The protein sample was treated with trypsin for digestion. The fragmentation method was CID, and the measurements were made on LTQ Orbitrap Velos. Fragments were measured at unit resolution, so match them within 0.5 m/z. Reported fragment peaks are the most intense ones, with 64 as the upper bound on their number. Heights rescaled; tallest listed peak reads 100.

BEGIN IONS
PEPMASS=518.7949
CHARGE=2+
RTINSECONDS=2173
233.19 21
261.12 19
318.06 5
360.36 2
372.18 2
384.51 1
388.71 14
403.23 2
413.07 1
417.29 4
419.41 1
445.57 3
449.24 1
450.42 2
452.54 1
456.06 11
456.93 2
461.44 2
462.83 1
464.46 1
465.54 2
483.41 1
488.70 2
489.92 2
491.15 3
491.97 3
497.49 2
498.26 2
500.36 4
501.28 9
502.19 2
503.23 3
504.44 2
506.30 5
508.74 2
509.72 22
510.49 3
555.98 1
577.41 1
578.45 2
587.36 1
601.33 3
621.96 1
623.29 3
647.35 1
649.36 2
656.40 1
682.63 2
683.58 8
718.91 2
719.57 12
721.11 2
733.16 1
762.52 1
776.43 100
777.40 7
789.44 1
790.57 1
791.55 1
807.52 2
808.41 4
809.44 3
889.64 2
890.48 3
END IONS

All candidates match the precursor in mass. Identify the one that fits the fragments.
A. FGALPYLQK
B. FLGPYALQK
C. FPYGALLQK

B, which is FLGPYALQK.

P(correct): 0.99
Identified fragments:
719.57 y6
776.43 y7 +G
388.71 y7^2
261.12 b2 +FL
318.06 b3 +G
890.48 b8
233.19 a2
509.72 parent-H2O^2
777.40 y7 isotope